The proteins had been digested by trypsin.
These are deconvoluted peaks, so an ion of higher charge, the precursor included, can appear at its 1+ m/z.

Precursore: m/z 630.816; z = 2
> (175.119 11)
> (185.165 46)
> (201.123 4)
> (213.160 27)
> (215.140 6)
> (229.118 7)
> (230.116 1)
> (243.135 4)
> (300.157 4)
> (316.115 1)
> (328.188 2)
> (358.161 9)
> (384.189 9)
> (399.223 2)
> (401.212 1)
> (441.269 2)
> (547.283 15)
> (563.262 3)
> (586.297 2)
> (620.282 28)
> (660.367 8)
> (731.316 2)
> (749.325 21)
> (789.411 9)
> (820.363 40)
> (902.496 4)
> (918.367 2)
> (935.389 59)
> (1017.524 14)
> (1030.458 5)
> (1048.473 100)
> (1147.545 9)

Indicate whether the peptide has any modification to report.
Yes, report carbamidomethylation on C8.

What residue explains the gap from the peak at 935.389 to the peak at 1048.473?
Taking the difference yields 113.084, in agreement with leucine or isoleucine (L/I), residue mass 113.084.

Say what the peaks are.
175.119 is y1, 563.262 is y4, 620.282 is y5, 749.325 is y6, 820.363 is y7, 935.389 is y8, 1048.473 is y9, 1147.545 is y10, 213.160 is b2, 441.269 is b4, 731.316 is y6-H2O, 918.367 is y8-NH3, 1030.458 is y9-H2O, 185.165 is a2, 201.123 is int(LD-CO), 229.118 is int(LD), 300.157 is int(LDA), 316.115 is int(DAE), 328.188 is int(VLD), 399.223 is int(VLDA)

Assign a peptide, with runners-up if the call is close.
LVLDAEGC[Carbamidomethyl]LDR
Estimated probability: 99%